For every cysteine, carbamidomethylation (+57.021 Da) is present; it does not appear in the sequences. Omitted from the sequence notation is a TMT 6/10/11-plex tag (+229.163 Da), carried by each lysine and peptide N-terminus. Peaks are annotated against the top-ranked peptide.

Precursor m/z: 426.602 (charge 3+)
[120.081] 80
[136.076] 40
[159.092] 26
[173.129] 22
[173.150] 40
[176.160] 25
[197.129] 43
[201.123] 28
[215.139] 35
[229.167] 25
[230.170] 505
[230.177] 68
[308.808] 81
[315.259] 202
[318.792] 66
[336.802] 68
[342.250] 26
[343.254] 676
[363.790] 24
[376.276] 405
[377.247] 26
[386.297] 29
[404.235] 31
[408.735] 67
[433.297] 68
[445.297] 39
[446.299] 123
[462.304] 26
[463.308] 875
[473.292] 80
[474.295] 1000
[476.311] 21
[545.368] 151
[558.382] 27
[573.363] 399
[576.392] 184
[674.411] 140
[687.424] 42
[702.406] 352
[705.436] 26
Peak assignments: 474.295 -> b2; 463.308 -> y2; 343.254 -> b1; 230.170 -> intact tag; 376.276 -> y1; 573.363 -> b3; 702.406 -> b4; 315.259 -> a1; 576.392 -> y3; 545.368 -> a3; 674.411 -> a4; 446.299 -> a2; 687.424 -> y4-H2O; 445.297 -> y2-H2O; 201.123 -> internal-LS; 558.382 -> y3-H2O; 705.436 -> y4; 173.129 -> internal-LS-CO
First choice: LMVELSK 0.99
Modifications: only the fixed ones
Calculated mass: 1276.7830 Da
Intensity explained: 84%
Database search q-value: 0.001
Protein match: T-complex protein 1 subunit epsilon (CCT5, P48643)
Precursor neutral mass: 1276.784 Da

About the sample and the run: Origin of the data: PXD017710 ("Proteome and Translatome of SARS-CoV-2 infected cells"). The biological material was derived from Homo sapiens. Sample details: run type: fraction series; material: cells; fraction: 6. The proteins had been digested by trypsin. Fragmentation by HCD; spectra measured on Q Exactive HF.